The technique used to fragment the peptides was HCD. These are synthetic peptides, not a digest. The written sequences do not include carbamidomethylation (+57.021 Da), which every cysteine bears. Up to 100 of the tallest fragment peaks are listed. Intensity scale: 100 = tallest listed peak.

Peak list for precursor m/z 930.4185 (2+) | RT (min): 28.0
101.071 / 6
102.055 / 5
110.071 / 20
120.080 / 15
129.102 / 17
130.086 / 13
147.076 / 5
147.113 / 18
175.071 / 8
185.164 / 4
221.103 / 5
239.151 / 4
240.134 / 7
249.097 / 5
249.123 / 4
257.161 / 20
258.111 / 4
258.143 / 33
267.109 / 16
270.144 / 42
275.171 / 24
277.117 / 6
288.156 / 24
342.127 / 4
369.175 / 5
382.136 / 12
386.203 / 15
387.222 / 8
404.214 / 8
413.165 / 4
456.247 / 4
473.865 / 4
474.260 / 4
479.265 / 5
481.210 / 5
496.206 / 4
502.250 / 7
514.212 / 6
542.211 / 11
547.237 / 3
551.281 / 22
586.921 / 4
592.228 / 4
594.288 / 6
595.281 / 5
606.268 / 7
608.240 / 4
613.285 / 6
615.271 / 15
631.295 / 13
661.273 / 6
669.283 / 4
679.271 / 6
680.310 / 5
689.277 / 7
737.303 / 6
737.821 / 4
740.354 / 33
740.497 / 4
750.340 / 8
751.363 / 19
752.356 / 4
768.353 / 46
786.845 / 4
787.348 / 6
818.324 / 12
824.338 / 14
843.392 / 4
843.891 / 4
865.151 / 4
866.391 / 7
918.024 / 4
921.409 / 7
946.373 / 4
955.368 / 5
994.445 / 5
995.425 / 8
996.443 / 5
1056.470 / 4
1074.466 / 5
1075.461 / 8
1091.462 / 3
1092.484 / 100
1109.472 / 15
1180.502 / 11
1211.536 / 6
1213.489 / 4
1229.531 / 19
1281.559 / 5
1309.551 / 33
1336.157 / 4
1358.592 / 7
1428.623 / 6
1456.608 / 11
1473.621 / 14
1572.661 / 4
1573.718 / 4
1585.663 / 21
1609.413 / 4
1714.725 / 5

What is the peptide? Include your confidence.
- SSLVDEHPEDAEFEQK	99%

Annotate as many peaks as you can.
147.113 (y1) | 275.171 (y2) | 404.214 (y3) | 551.281 (y4) | 751.363 (y6) | 866.391 (y7) | 995.425 (y8) | 1092.484 (y9) | 1229.531 (y10) | 615.271 (y10++) | 1358.592 (y11) | 1473.621 (y12) | 737.303 (y12++) | 1572.661 (y13) | 786.845 (y13++) | 843.392 (y14++) | 175.071 (b2) | 288.156 (b3) | 387.222 (b4) | 502.250 (b5) | 631.295 (b6) | 768.353 (b7) | 994.445 (b9) | 1109.472 (b10) | 1180.502 (b11) | 1309.551 (b12) | 1456.608 (b13) | 1585.663 (b14) | 129.102 (y1-H2O) | 130.086 (y1-NH3) | 257.161 (y2-H2O) | 258.143 (y2-NH3) | 386.203 (y3-H2O) | 1074.466 (y9-H2O) | 1075.461 (y9-NH3) | 1211.536 (y10-H2O) | 606.268 (y10-H2O++) | 270.144 (b3-H2O) | 613.285 (b6-H2O) | 750.340 (b7-H2O) | 1091.462 (b10-H2O) | 147.076 (a2) | 740.354 (a7) | 1281.559 (a12) | 1428.623 (a13) | 921.409 (p-H2O++) | 249.097 (int EH-H2O) | 249.123 (int EF-CO) | 267.109 (int EH) | 277.117 (int EF) | 342.127 (int PED) | 382.136 (int DEH) | 413.165 (int PEDA) | 542.211 (int PEDAE) | 689.277 (int PEDAEF) | 101.071 (imm Q) | 102.055 (imm E) | 110.071 (imm H) | 120.080 (imm F) | 787.348 (y13++ 13C) | 843.891 (y14++ 13C)

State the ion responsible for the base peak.
You are looking at y9 at m/z 1092.484, which corresponds to the last 9 residues (PEDAEFEQK), charge 1+.

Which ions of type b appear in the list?
b2, b3, b4, b5, b6, b7, b9, b10, b11, b12, b13 and b14.